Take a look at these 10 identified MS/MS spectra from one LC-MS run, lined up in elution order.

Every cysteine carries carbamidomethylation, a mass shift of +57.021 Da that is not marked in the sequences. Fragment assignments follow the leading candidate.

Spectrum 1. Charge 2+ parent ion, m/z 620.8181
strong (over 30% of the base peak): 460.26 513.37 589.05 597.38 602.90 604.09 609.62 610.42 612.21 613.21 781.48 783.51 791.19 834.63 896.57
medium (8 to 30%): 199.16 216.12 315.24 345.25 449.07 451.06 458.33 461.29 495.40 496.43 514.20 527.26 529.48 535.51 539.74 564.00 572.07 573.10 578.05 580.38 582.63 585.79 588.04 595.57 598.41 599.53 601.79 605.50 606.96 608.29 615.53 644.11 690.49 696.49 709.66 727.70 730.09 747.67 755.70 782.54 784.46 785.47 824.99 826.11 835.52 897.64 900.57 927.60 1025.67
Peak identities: 460.26: y4 | 597.38: y5 | 696.49: y6 | 783.51: y7 | 896.57: y8 | 1025.67: y9 | 513.37: y9^2 | 564.00: y10^2 | 216.12: b2 | 345.25: b3 | 458.33: b4 | 781.48: b7 | 580.38: y5-NH3 | 199.16: b2-NH3 | 527.26: b5-H2O | 612.21: prec-H2O^2 | 461.29: y4 M+1 | 598.41: y5 M+1 | 782.54: b7 M+1 | 784.46: y7 M+1 | 897.64: y8 M+1
Peptide call: NTEISVHPSTR
Reliability: 0.99
Molecular formula: C51H85N17O19 | Mass error: +0.7 ppm | Explained intensity: 43% | Cleavages seen: 7 of 10 | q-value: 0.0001 | Protein's organism: Rattus norvegicus | Order not fixed by the main ion series: P8-R11

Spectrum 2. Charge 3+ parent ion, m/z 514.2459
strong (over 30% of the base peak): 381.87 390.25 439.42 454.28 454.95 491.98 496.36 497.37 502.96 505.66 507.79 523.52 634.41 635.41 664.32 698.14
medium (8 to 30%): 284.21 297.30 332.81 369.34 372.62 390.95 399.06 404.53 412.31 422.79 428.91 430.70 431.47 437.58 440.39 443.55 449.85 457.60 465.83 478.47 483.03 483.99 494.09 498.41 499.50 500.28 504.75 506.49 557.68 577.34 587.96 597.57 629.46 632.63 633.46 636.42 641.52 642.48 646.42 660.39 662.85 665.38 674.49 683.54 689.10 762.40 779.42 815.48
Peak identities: 577.34: y5 | 634.41: y6 | 762.40: y7 | 381.87: y7^2 | 439.42: y8^2 | 523.52: y10^2 | 496.36: b5 | 664.32: b7 | 332.81: b7^2 | 779.42: b8 | 390.25: b8^2 | 454.28: b9^2 | 483.03: b10^2 | 641.52: b13^2 | 698.14: b14^2 | 497.37: b5 M+1 | 635.41: y6 M+1 | 665.38: b7 M+1
Peptide call: AGHMVPADQGDMALK
Reliability: 0.99
Molecular formula: C64H105N19O21S2 | Mass error: -1.0 ppm | Explained intensity: 42% | Cleavages seen: 7 of 14 | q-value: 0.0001 | Protein's organism: Rattus norvegicus | Order not fixed by the main ion series: A1-V5, P6-A7, D11-A13

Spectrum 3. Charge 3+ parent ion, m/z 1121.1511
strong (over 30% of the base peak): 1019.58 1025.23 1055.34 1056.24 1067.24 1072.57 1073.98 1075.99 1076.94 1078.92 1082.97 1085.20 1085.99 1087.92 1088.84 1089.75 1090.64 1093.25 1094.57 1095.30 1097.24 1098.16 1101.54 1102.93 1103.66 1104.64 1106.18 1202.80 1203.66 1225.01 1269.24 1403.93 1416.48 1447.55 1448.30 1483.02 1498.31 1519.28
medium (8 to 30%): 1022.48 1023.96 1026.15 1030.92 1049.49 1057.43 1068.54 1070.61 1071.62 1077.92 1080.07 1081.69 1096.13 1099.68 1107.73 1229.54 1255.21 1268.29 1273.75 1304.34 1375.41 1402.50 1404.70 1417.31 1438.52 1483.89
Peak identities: 1067.24: y18^2 | 1225.01: y21^2 | 1304.34: y23^2 | 1375.41: y25^2 | 1403.93: y26^2 | 1483.02: y28^2 | 1229.54: b15
Peptide call: TPGAAASGAAASSNDGNCGCLPNPGTFEECHRK
Reliability: 0.90
Molecular formula: C134H209N45O51S3 | Mass error: +0.3 ppm | Explained intensity: 10% | Cleavages seen: 6 of 32 | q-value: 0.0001 | Protein's organism: Rattus norvegicus | Order not fixed by the main ion series: T1-A5, A6-S7, A11-S12, S13-D15, G16-K33

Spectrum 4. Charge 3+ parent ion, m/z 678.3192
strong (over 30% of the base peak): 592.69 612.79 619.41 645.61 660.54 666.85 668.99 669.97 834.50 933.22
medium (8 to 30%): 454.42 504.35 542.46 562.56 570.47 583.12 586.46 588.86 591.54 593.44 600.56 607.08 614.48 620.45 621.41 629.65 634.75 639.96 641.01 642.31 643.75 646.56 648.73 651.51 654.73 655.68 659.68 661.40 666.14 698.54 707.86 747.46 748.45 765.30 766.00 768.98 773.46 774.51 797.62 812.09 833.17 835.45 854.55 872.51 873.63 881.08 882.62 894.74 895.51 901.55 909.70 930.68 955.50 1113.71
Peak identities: 504.35: y4 | 619.41: y5 | 747.46: y6 | 834.50: y7 | 570.47: y10^2 | 797.62: y14^2 | 833.17: y15^2 | 933.22: y17^2 | 600.56: b12^2 | 707.86: b14^2 | 748.45: y6 M+1 | 835.45: y7 M+1
Peptide call: APSIAVHSMSSMSQDTEVR
Reliability: 0.90
Molecular formula: C82H137N25O31S2 | Mass error: +0.2 ppm | Explained intensity: 21% | Cleavages seen: 8 of 18 | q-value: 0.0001 | Protein's organism: Rattus norvegicus | Order not fixed by the main ion series: A1-P2, S3-I4, V6-M9, S10-M12, T16-R19

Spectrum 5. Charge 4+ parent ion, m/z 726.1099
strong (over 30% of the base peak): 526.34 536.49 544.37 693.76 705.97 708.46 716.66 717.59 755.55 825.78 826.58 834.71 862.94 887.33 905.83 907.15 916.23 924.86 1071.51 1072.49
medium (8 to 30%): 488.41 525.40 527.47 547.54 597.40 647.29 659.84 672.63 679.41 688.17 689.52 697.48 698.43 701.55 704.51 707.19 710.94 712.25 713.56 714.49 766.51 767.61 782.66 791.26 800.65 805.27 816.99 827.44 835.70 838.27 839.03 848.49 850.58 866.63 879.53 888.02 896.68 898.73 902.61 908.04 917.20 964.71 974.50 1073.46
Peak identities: 597.40: y5 | 712.25: y6 | 974.50: y8 | 1071.51: y9 | 896.68: y17^2 | 689.52: b6 | 705.97: b14^2 | 755.55: b15^2 | 791.26: b16^2 | 834.71: b17^2 | 916.23: b18^2 | 964.71: b19^2 | 1072.49: y9 M+1
Peptide call: NKFVLSGNLHGGSVVASYPFDDSPEHK
Reliability: 0.99
Molecular formula: C130H193N35O41 | Mass error: +0.4 ppm | Explained intensity: 23% | Cleavages seen: 10 of 26 | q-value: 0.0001 | Protein's organism: Rattus norvegicus | Order not fixed by the main ion series: N1-S6, G7-H10, G11-V14, F20-D21, S23-K27

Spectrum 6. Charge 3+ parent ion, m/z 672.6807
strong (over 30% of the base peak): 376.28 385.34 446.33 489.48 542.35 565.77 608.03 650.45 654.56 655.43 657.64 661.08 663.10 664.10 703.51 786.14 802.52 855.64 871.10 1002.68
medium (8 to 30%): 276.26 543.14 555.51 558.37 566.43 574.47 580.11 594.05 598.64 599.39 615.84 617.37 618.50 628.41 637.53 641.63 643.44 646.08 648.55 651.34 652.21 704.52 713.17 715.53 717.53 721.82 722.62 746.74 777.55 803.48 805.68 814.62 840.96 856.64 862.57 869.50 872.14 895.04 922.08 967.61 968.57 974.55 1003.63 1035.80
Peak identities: 276.26: y2 | 446.33: y4 | 574.47: y5 | 703.51: y6 | 802.52: y7 | 608.03: b12^2 | 657.64: b13^2 | 814.62: b16^2 | 871.10: b17^2 | 648.55: b13-H2O^2 | 805.68: b16-H2O^2 | 558.37: b11^2 or b5-NH3 | 721.82: b14^2 or y14^2 | 704.52: y6 M+1 | 803.48: y7 M+1
Peptide call: ESTEKGSPLGEVVEQGLTR
Reliability: 0.90
Molecular formula: C84H142N24O33 | Mass error: +1.6 ppm | Explained intensity: 25% | Cleavages seen: 6 of 18 | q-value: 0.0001 | Protein's organism: Rattus norvegicus | Order not fixed by the main ion series: E1-V12, T18-R19

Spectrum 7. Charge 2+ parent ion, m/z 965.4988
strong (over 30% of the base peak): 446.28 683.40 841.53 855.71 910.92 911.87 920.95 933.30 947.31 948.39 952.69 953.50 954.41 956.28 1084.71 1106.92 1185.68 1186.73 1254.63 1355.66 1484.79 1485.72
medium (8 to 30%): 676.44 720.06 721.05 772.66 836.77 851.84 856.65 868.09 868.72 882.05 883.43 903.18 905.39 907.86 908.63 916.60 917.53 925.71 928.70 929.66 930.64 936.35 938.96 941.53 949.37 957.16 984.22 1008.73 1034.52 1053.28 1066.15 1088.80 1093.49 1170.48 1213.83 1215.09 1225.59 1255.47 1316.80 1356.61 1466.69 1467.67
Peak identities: 841.53: y7 | 1084.71: y9 | 1213.83: y10 | 908.63: y15^2 | 956.28: prec-H2O^2
Peptide call: NLFDVQENEPQKLVEK
Reliability: 0.90
Molecular formula: C85H136N22O29 | Mass error: -0.7 ppm | Explained intensity: 8% | Cleavages seen: 4 of 15 | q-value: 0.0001 | Protein's organism: Rattus norvegicus | Order not fixed by the main ion series: L2-Q6, N8-E9, P10-K16

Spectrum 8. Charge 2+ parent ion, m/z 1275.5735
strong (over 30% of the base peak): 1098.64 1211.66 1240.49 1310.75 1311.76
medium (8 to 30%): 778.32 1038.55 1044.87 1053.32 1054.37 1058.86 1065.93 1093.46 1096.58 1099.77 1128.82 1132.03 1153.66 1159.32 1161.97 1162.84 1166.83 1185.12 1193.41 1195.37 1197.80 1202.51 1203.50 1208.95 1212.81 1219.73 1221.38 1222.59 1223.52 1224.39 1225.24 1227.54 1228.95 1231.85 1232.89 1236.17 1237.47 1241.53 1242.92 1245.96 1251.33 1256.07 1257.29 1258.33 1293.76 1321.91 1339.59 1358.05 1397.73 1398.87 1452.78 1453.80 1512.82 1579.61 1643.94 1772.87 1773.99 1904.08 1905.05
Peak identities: 778.32: y6 | 1038.55: y8 | 1240.49: y10 | 1339.59: y11 | 1452.78: y12 | 1098.64: b11 | 1211.66: b12 | 1310.75: b13 | 1397.73: b14 | 1512.82: b15 | 1643.94: b16 | 1772.87: b17 | 1904.08: b18 | 1293.76: b13-NH3 | 1099.77: b11 M+1 | 1212.81: b12 M+1 | 1241.53: y10 M+1 | 1311.76: b13 M+1 | 1398.87: b14 M+1 | 1453.80: y12 M+1 | 1773.99: b17 M+1 | 1905.05: b18 M+1
Peptide call: SGPAEATEKNILVSDMEMNEQQE
Reliability: 0.99
Molecular formula: C103H168N28O43S2 | Mass error: +2.5 ppm | Explained intensity: 50% | Cleavages seen: 8 of 22 | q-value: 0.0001 | Protein's organism: Rattus norvegicus | Order not fixed by the main ion series: S1-I11, N19-E23

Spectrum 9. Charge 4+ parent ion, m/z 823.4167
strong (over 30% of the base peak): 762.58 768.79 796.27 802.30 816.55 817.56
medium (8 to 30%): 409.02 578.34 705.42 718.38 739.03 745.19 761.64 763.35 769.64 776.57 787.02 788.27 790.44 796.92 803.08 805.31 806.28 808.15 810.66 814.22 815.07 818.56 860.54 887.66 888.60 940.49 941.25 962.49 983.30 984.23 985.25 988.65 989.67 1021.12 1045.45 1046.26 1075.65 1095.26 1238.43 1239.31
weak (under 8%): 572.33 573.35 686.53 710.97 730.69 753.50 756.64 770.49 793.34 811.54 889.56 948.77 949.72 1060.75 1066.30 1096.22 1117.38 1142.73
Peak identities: 572.33: y5 | 816.55: y7 | 409.02: y7^2 | 887.66: y8 | 988.65: y9 | 762.58: y14^2 | 948.77: y18^2 | 1066.30: b19^2 | 768.79: b21^3 | 802.30: b22^3 | 1238.43: b23^2 | 1142.73: y11-H2O | 817.56: y7 M+1 | 888.60: y8 M+1 | 989.67: y9 M+1
Peptide call: NFDREIGHKNPSAMAVESFTATAPFVQIGR
Reliability: 0.90
Molecular formula: C145H224N42O44S | Mass error: +2.3 ppm | Explained intensity: 39% | Cleavages seen: 7 of 29 | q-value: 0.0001 | Protein's organism: Rattus norvegicus | Order not fixed by the main ion series: N1-S12, A13-V16, E17-F19, T20-A21, P24-F25, V26-R30

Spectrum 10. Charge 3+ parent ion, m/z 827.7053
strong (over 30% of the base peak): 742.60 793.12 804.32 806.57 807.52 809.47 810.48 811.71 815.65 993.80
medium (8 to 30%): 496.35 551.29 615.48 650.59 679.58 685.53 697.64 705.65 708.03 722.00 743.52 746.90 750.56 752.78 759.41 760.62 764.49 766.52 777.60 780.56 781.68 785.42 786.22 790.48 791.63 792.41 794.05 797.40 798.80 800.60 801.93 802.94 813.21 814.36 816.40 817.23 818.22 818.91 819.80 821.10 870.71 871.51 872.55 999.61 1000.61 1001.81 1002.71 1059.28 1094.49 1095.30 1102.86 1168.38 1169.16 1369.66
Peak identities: 496.35: y4 | 871.51: y7 | 999.61: y8 | 1001.81: y17^2 | 1369.66: b12 | 685.53: b12^2 | 870.71: b15^2 | 993.80: b17^2 | 1059.28: b18^2 | 1094.49: b19^2 or y9-H2O | 872.55: y7 M+1
Peptide call: FAMEPEEFDSDALQEFVMAFK
Reliability: 0.90
Molecular formula: C113H161N23O36S2 | Mass error: +1.0 ppm | Explained intensity: 13% | Cleavages seen: 7 of 20 | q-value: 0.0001 | Protein's organism: Rattus norvegicus | Order not fixed by the main ion series: F1-E4, P5-A12, F16-V17, A19-K21

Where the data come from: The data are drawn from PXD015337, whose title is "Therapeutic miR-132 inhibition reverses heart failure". The specimen is from Rattus norvegicus. Sample conditions: material: neonatal rat cardiomyocytes, membrane protein fraction. Proteins were cut into peptides with trypsin. MS instrument: Orbitrap Fusion Lumos. Expect fragment mass errors of up to 0.5 m/z.